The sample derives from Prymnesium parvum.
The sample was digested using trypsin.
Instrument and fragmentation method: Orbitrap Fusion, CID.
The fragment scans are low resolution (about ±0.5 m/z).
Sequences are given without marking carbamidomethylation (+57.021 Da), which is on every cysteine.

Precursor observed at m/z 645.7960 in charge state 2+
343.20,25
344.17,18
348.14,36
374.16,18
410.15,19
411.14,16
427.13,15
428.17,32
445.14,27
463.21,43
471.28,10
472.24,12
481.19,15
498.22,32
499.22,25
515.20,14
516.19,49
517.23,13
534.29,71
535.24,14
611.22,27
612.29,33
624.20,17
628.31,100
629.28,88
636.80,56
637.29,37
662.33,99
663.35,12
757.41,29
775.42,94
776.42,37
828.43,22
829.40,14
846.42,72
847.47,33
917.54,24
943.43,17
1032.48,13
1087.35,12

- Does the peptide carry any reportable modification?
  No reportable modification.

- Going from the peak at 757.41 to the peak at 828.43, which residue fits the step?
  Gap: 71.02 | Match: alanine (A) | Residue mass: 71.04

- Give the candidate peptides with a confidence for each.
    GSNDAALQADGSGK (very high, 99%)

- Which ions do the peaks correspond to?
  348.14 y4; 374.16 b4; 427.13 b5-H2O; 428.17 b5-NH3; 445.14 b5; 463.21 y5; 498.22 b6-H2O; 516.19 b6; 534.29 y6; 535.24 y6 isotope; 611.22 b7-H2O; 612.29 b7-NH3; 636.80 prec-H2O++; 662.33 y7; 663.35 y7 isotope; 757.41 b8; 775.42 y8; 776.42 y8 isotope; 828.43 b9; 846.42 y9; 847.47 y9 isotope; 917.54 y10; 943.43 b10; 1032.48 y11; 1087.35 b12

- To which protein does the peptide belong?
  Uncharacterized protein (AB1Y20_011608, A0AB34IHX1), residues 378 to 391.